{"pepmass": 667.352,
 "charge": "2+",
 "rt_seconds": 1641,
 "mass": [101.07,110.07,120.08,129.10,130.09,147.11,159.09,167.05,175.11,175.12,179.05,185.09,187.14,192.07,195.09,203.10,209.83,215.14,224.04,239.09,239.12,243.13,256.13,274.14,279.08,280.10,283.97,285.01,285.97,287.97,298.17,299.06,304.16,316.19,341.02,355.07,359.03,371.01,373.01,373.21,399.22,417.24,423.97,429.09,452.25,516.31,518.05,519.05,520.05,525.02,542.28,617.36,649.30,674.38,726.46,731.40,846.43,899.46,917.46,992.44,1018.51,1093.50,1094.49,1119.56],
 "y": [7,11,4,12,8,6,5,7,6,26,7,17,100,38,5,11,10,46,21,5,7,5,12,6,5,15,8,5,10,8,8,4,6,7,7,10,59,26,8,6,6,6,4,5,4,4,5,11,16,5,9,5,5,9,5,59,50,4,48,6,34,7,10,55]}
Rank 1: TLTTADGGTVIER
Match confidence: confident, 99%
Formula: C55H96N16O22 | Calculated mass: 1332.6885 Da | Explained intensity: 50% | Cleavages seen: 10 of 12 | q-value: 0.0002
Matched peaks: 175.12 y(1) | 304.16 y(2) | 417.24 y(3) | 516.31 y(4) | 617.36 y(5) | 674.38 y(6) | 731.40 y(7) | 846.43 y(8) | 1018.51 y(10) | 1119.56 y(11) | 215.14 b(2) | 316.19 b(3) | 298.17 b(3)-H2O | 399.22 b(4)-H2O | 187.14 a(2) | 175.11 TT-CO internal | 185.09 TT-H2O internal | 203.10 TT internal | 243.13 IE internal | 256.13 TTA-H2O internal | 274.14 TTA internal

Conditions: Protease for the digest: trypsin. MS used: Q Exactive HF.